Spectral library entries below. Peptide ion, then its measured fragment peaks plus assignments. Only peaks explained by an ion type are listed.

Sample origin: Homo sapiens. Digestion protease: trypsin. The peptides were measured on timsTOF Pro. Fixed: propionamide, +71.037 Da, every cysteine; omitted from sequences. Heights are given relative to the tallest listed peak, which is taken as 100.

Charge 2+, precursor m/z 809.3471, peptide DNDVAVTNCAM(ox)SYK
327.094  14% <b3-H2O>
328.077  18% <b3-NH3>
345.106  92% <b3>
397.212  16% <y3>
416.175  6% <a4>
426.159  10% <b4-H2O>
427.144  15% <b4-NH3>
444.175  53% <b4>
487.218  6% <a5>
498.182  12% <b5-NH3>
515.210  71% <b5>
597.253  15% <b6-NH3>
614.278  26% <b6>
715.324  5% <b7>
725.334  14% <y6-CH4SO>
789.322  30% <y6>
800.343  8% <parent-H2O²⁺>
800.827  6% <parent-NH3²⁺>
903.374  37% <y7>
987.390  6% <y8-NH3>
1004.417  100% <y8>
1039.486  9% <y9-CH4SO>
1103.485  41% <y9>
1104.480  49% <y9 iso1>
1174.517  74% <y10>
1273.580  16% <y11>
Match confidence: 0.98

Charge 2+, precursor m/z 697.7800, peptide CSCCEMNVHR
294.168  13% <y2-H2O>
312.178  66% <y2>
411.252  21% <y3>
418.123  17% <b3-H2O>
436.132  32% <b3>
478.140  17% <internal CCE>
480.220  11% <y7²⁺>
480.718  11% <y7²⁺ iso1>
525.290  59% <y4>
558.730  20% <y8-NH3²⁺>
567.237  66% <y8²⁺>
610.747  23% <y9²⁺>
656.330  76% <y5>
688.767  15% <parent-H2O²⁺>
689.261  53% <parent-NH3²⁺>
689.765  57% <parent-NH3²⁺ iso1>
739.226  11% <b5>
768.339  15% <y6-NH3>
785.370  47% <y6>
959.425  100% <y7>
1133.458  64% <y8>
1220.480  18% <y9>
Match confidence: 0.99

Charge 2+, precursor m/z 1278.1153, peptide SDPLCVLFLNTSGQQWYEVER
304.165  27% <y2>
385.191  93% <internal PLC>
413.207  23% <b4>
695.341  56% <y5>
799.401  100% <b7>
881.416  22% <y6>
946.474  99% <b8>
1059.550  62% <b9>
1177.091  41% <y19²⁺>
1269.603  81% <parent-NH3²⁺>
1281.565  19% <y10>
1546.754  37% <b14>
Match confidence: 0.99

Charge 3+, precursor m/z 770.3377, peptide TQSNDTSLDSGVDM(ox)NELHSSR
349.186  36% <y3>
486.241  56% <y4>
546.213  28% <b5>
552.739  56% <y9²⁺>
599.326  35% <y5>
630.787  23% <y11²⁺>
674.301  18% <y12²⁺>
674.804  28% <y12²⁺ iso1>
728.374  20% <y6>
764.330  16% <parent-H2O³⁺>
764.663  52% <parent-NH3³⁺>
831.874  31% <y15²⁺>
832.374  35% <y15²⁺ iso1>
832.879  43% <y15²⁺ iso2>
873.388  12% <y16-H2O²⁺>
882.400  17% <y16²⁺>
882.898  24% <y16²⁺ iso1>
883.394  47% <y16²⁺ iso2>
939.912  32% <y17²⁺>
989.445  13% <y8>
996.931  44% <y18²⁺>
1031.936  30% <y19-NH3²⁺>
1040.451  100% <y19²⁺>
1104.471  45% <y9>
1106.477  16% <b11>
Match confidence: 0.99